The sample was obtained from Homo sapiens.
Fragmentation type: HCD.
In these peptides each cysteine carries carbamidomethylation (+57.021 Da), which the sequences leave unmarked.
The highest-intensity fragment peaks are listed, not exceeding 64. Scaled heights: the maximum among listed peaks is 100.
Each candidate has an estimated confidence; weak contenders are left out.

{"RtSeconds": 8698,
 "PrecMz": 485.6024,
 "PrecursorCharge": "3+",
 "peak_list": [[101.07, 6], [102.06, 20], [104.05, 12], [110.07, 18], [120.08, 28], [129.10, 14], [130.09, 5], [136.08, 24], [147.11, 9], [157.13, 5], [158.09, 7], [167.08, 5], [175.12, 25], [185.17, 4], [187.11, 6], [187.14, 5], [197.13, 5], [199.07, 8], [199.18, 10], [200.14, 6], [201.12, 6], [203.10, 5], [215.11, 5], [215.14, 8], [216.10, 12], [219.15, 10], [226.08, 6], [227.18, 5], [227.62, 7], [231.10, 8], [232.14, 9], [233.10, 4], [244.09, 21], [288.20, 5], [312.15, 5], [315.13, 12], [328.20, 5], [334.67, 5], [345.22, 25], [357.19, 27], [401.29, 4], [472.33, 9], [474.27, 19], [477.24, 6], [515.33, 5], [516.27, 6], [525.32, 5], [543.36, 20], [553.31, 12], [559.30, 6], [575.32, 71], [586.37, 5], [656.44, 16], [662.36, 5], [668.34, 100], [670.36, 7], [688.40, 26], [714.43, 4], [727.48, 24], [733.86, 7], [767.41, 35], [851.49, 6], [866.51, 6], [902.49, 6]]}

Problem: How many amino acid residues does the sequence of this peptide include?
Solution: 13 residues.

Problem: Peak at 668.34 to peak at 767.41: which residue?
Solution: Measured gap 99.07 versus residue mass 99.07: a match to valine (V).

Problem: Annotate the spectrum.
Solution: y1 = 175.12, y2 = 232.14, y3 = 345.22, y4 = 474.27, y5 = 575.32, y6 = 688.40, y8 = 902.49, b3 = 357.19, b4²⁺ = 227.62, b5 = 553.31, b6 = 668.34, b6²⁺ = 334.67, b7 = 767.41, y1-NH3 = 158.09, y2-NH3 = 215.11, y3-NH3 = 328.20, a5 = 525.32, LT-CO internal = 187.14, PV internal = 197.13, TQ[Deamidated]-CO internal = 203.10, LT internal = 215.14, TQ[Deamidated] internal = 231.10, PVD internal = 312.15, immonium E = 102.06

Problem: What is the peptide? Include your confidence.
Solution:
#1 REAPVDVLTQ[Deamidated]IGR	high, 99%

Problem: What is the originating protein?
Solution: Voltage-gated monoatomic cation channel TMEM109 (TMEM109, Q9BVC6), residues 47 to 59.

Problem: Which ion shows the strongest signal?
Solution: The ion observed at m/z 668.34 is b6. It represents the first 6 residues (REAPVD), charge 1+.

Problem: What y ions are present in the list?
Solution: y1, y2, y3, y4, y5, y6 and y8.